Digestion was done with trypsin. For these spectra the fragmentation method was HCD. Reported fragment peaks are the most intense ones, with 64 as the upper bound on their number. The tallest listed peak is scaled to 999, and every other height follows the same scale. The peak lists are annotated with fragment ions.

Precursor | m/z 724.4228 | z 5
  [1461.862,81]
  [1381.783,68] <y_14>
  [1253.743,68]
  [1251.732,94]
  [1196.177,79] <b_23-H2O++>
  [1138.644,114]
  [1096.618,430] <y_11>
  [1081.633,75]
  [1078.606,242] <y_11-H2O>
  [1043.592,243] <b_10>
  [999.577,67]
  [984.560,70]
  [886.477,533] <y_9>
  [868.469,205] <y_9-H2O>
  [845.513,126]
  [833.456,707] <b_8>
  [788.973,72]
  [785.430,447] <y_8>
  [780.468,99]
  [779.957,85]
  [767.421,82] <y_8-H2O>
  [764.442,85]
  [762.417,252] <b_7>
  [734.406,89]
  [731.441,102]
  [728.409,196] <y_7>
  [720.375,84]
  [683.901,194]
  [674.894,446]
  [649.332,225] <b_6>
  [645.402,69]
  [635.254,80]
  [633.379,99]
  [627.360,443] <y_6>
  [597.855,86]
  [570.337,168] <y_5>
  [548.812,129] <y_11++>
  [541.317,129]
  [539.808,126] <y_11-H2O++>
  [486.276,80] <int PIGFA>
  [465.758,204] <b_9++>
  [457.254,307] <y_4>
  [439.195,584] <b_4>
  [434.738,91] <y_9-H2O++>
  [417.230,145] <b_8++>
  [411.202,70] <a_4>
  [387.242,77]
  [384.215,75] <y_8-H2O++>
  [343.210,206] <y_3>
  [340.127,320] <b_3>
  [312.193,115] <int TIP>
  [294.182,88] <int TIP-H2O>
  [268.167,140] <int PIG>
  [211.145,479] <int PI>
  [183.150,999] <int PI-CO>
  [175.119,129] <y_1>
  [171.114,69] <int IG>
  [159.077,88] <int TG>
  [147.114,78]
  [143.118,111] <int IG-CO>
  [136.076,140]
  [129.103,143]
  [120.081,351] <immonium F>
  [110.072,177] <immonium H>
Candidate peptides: {"DSHVPILAPLPIGFAVFLVHLATIPITGTGINPAR": "likely", "DSHVPLLAPLPIGFAVFLVHLATIPITGTGINPAR": "long shot"}
Measured neutral mass: 3617.078 Da